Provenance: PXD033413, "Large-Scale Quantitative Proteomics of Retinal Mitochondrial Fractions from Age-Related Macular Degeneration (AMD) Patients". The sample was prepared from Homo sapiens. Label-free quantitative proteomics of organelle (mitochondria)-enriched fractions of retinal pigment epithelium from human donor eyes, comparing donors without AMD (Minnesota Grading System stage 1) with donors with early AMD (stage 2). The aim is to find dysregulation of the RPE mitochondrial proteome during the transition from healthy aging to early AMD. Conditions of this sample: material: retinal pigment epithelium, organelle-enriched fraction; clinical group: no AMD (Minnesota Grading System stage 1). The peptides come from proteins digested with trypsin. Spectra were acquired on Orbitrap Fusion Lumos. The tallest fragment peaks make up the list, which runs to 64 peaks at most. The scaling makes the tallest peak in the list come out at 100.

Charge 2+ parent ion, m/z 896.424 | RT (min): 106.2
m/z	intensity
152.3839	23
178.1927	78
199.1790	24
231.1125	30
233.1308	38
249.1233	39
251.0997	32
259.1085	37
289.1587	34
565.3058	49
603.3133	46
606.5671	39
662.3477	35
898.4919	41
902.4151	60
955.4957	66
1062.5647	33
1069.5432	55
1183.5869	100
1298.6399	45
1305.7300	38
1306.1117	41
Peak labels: a2 = 249.1233 | b2-H2O = 259.1085 | y2 = 289.1587 | y4 = 565.3058 | y7 = 898.4919 | y8 = 955.4957 | y9 = 1069.5432 | y10 = 1183.5869
Assignment: EFGFQNNGFSVYINR
Estimated confidence: 0.90
PTMs: none
Share of listed intensity explained: 43%
Bonds covered: 6 of 14
Measured neutral mass: 1790.833 Da
Order not shown by the fragments: E1-Q5, F9-V11, Y12-I13, N14-R15